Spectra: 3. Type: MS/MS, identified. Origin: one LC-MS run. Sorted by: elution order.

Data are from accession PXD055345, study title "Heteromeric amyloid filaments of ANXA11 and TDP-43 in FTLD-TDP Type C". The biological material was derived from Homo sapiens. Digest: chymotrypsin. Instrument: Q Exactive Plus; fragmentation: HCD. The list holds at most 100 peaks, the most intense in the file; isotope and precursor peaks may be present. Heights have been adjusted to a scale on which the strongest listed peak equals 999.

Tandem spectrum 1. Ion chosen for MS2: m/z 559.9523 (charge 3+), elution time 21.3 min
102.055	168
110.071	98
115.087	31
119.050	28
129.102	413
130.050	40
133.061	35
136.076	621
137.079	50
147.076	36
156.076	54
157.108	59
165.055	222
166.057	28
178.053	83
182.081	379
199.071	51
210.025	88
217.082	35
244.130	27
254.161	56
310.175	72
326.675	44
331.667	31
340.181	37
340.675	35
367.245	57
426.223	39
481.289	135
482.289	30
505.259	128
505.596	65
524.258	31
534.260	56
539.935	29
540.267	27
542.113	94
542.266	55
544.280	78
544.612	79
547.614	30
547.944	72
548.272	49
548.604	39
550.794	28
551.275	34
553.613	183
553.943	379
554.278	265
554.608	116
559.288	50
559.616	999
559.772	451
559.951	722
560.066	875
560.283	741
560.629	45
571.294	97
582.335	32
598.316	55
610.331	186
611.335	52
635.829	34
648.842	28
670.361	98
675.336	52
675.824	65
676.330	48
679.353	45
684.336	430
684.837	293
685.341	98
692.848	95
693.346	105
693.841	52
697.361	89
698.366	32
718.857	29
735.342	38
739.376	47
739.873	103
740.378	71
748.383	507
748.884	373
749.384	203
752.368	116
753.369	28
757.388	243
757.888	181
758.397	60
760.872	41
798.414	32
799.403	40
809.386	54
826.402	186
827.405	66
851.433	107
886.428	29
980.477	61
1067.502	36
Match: RPLNESEVNRGDKY as its M+1 isotope - confident
Precursor neutral mass: 1676.835 Da (M+1 peak)
Order not fixed by the main ion series: N9-R10, G11-D12
Assigned peaks: 559.616: prec^3 | 560.283: prec^3 13C2 | 559.951: prec^3 13C | 136.076: immonium Y | 748.383: b13^2 | 684.336: b12^2 | 182.081: y1 | 553.943: prec-NH3^3 | 748.884: b13^2 13C | 684.837: b12^2 13C | 554.278: prec-NH3^3 13C | 749.384: b13^2 13C2 | 610.331: b5 | 826.402: b7 | 553.613: prec-H2O^3 | 102.055: immonium E | 481.289: b4 | 752.368: y6 | 554.608: prec-NH3^3 13C2 | 851.433: y7 | 739.873: b13-NH3^2 | 685.341: b12^2 13C2 | 697.361: b6 | 310.175: y2 | 740.378: b13-NH3^2 13C | 827.405: b7 13C | 675.824: b12-NH3^2 | 980.477: y8 | 367.245: b3 | 254.161: b2 | 534.260: y9^2 | 598.316: b10^2 | 809.386: b7-NH3 | 675.336: b12-H2O^2 | 611.335: b5 13C | 199.071: int ES-H2O | 137.079: immonium Y 13C | 676.330: b12-NH3^2 13C | 739.376: b13-H2O^2 | 679.353: b6-H2O | 760.872: y13^2 | 426.223: y7^2 | 735.342: y6-NH3 | 340.181: b6-H2O^2 | 1067.502: y9 | 147.076: y2-NH3^2 | 217.082: int ES | 340.675: b6-NH3^2 | 698.366: b6 13C | 798.414: a7 | 582.335: a5 | 482.289: b4 13C | 753.369: y6 13C | 244.130: int DK

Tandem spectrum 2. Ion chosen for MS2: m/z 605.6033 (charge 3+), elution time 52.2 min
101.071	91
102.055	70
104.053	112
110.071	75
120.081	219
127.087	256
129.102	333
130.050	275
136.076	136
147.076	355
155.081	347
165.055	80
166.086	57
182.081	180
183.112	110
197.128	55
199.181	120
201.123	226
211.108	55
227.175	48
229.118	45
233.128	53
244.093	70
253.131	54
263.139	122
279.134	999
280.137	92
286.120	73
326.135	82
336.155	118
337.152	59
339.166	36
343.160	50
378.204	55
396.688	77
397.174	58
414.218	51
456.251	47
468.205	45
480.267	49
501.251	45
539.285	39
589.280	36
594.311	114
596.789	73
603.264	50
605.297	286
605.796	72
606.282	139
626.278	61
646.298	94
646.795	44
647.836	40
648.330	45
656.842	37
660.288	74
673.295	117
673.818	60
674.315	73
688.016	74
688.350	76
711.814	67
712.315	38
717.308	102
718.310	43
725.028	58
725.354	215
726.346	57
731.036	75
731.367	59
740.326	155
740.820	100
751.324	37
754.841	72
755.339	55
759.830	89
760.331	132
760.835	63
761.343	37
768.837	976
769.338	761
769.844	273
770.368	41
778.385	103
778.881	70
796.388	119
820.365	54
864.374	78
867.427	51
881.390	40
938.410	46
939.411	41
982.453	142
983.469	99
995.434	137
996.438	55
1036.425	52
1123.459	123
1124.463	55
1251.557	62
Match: GPMKSGN[Deamidated]FGGSRNMGGPY - confident
Precursor neutral mass: 1813.788 Da
Order not fixed by the main ion series: G1-P2, G6-N7, S11-R12
Assigned peaks: 279.134: y2 | 768.837: b16^2 | 769.338: b16^2 13C | 155.081: b2 | 769.844: b16^2 13C2 | 127.087: a2 | 120.081: immonium F | 182.081: y1 | 740.326: b15^2 | 995.434: y10 | 136.076: immonium Y | 760.331: b16-NH3^2 | 336.155: y3 | 673.295: b7 | 104.053: immonium M | 646.298: b13^2 | 280.137: y2 13C | 759.830: b16-H2O^2 | 864.374: y8-NH3 | 286.120: b3 | 711.814: b14^2 | 760.835: b16-NH3^2 13C | 337.152: b7^2 | 996.438: y10 13C | 820.365: b8 | 414.218: b4 | 938.410: y9 | 501.251: b5 | 646.795: b13^2 13C | 939.411: y9 13C | 881.390: y8 | 712.315: b14^2 13C | 761.343: b16-NH3^2 13C2 | 589.280: b12^2

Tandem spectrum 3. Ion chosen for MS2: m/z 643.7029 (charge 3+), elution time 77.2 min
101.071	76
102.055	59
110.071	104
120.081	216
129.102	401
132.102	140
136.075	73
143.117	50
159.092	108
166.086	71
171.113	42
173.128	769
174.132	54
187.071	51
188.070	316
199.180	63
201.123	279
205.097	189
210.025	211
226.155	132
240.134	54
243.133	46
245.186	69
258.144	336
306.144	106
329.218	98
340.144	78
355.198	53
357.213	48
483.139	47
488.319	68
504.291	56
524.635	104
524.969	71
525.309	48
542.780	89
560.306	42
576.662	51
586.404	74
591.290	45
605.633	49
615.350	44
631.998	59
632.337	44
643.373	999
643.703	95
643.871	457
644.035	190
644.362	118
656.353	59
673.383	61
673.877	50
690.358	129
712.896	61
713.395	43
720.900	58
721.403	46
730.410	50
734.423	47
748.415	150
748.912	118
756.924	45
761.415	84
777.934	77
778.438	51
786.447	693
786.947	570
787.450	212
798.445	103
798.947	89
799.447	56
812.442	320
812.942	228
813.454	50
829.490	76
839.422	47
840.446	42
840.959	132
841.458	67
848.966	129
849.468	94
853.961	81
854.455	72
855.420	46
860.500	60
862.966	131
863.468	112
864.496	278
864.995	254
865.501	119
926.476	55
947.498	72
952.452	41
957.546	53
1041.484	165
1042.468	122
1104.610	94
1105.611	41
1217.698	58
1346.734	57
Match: TVGVPKEIFQNEKRVAL as its M+1 isotope - confident
Precursor neutral mass: 1928.087 Da (M+1 peak)
Order not fixed by the main ion series: T1-V2, P5-K6, N11-E12, K13-A16
Assigned peaks: 643.373: prec^3 | 173.128: a2 | 786.447: y13^2 | 786.947: y13^2 13C | 258.144: b3 | 201.123: b2 | 864.496: y15^2 | 864.995: y15^2 13C | 120.081: immonium F | 787.450: y13^2 13C2 | 644.035: prec^3 13C2 | 132.102: y1 | 865.501: y15^2 13C2 | 329.218: a4 | 643.703: prec^3 13C | 1104.610: y9 | 777.934: y13-NH3^2 | 829.490: y7 | 101.071: immonium Q | 586.404: y5 | 102.055: immonium E | 1217.698: y10 | 1346.734: y11 | 174.132: a2 13C | 240.134: b3-H2O | 355.198: int PKE | 957.546: y8 | 778.438: y13-NH3^2 13C | 576.662: y15^3 | 357.213: b4 | 615.350: int PKEIF | 1105.611: y9 13C